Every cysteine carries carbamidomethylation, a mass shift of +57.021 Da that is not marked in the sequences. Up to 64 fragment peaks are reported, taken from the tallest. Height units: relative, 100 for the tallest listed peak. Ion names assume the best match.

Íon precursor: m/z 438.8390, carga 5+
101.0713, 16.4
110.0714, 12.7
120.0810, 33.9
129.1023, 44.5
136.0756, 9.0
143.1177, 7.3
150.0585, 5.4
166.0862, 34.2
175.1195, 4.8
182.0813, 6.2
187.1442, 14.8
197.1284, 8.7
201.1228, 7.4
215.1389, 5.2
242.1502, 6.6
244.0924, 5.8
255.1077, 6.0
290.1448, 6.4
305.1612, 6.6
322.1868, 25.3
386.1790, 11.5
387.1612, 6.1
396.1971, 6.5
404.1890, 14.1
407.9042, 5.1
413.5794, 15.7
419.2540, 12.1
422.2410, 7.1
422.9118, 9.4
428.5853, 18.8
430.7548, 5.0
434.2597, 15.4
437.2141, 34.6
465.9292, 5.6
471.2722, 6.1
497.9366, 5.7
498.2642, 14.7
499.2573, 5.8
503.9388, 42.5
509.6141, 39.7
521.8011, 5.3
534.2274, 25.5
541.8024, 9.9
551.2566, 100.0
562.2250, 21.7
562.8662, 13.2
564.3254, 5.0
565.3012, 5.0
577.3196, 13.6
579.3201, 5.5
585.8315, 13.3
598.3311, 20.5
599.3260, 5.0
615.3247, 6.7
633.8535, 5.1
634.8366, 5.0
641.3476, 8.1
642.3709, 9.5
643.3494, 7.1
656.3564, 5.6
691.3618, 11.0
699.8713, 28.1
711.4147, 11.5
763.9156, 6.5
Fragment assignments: 166.0862 [y1+], 322.1868 [y2+], 437.2141 [y3+], 551.2566 [y4+], 422.2410 [b7++], 521.8011 [b9++], 585.8315 [b10++], 642.3709 [b11++], 428.5853 [b11+++], 471.2722 [b12+++], 763.9156 [b13++], 509.6141 [b13+++], 305.1612 [y2-NH3+], 534.2274 [y4-NH3+], 577.3196 [b10-NH3++], 201.1228 [int(SI)], 242.1502 [int(QL)], 244.0924 [int(QD)], 386.1790 [int(NDR)], 101.0713 [immonium Q], 120.0810 [immonium F]
Leading candidate: KSIRTQEKAQLQDLNDRF
Match confidence: 99%
Other possibilities: none in contention
PTMs: none; Chemical formula: C93H156N30O31; Calculated mass: 2189.1553 Da; Matched intensity: 48%; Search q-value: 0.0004; Organism: Homo sapiens; Neutral mass: 2189.159 Da

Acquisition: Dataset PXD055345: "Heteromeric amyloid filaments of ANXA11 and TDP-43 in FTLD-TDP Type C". Derived from Homo sapiens. Sample details: material: prefrontal cortex, sarkosyl-insoluble filament extract; clinical group: FTLD-TDP type C; extract: sarkosyl-insoluble, chymotrypsin digest; fraction: 3. Proteins were digested with chymotrypsin. Fragment spectra were generated by HCD and measured on Q Exactive Plus.